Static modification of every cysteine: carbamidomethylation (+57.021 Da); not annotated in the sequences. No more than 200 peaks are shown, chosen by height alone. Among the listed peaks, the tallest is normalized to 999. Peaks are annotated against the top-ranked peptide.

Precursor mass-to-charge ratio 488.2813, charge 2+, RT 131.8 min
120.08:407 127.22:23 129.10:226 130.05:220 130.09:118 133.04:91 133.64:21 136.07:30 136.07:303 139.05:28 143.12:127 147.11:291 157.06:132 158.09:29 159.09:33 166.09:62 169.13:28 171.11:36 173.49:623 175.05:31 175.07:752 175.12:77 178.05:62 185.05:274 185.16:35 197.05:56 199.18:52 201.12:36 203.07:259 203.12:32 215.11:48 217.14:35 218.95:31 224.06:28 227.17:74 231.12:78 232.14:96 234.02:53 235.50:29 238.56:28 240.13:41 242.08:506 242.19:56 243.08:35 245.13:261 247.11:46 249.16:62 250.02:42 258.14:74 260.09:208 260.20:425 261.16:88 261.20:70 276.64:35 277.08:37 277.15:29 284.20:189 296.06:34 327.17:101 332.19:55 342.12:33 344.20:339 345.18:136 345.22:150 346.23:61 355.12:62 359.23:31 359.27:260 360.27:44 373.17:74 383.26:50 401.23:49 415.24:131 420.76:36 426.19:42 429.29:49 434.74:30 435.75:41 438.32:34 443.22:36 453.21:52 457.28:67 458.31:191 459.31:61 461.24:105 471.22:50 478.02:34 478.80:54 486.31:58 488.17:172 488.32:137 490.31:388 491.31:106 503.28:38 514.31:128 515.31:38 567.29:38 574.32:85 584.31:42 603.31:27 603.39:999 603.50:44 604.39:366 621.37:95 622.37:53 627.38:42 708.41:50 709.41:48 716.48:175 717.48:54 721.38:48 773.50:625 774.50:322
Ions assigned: 147.11 y1 +K | 260.20 y2 +L | 359.27 y3 +V | 490.31 y4 +M | 603.39 y5 +L | 716.48 y6 +I | 773.50 y7 +G | 203.07 b2 +DS | 260.09 b3 +G | 373.17 b4 +I | 129.10 y1-H2O | 130.09 y1-NH3 | 242.19 y2-H2O | 185.05 b2-H2O | 242.08 b3-H2O | 175.07 a2 | 345.18 a4 | 143.12 internal-GI-CO | 171.11 internal-GI | 199.18 internal-IL-CO | 203.12 internal-MV-CO | 217.14 internal-LM-CO | 227.17 internal-IL | 231.12 internal-MV | 245.13 internal-LM | 258.14 internal-SGI | 284.20 internal-GIL | 344.20 internal-LMV | 415.24 internal-GILM | 457.28 internal-ILMV | 243.08 b3-H2O isotope | 261.20 y2 isotope | 360.27 y3 isotope | 491.31 y4 isotope | 604.39 y5 isotope | 717.48 y6 isotope | 774.50 y7 isotope
Leading candidate: DSGILMVLK
Probability correct: 99%
Chemical formula: C43H78N10O13S | Theoretical neutral mass: 974.5471 Da | Intensity explained: 60% | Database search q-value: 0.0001 | Protein's organism: Mus musculus | Precursor neutral mass: 974.548 Da | Order taken from the database: D1-S2

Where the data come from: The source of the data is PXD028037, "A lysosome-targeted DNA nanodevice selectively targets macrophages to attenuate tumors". This sample is of Mus musculus origin. Digestion: trypsin. Mass spectrometer: Orbitrap Fusion Lumos. Fragmentation method: HCD.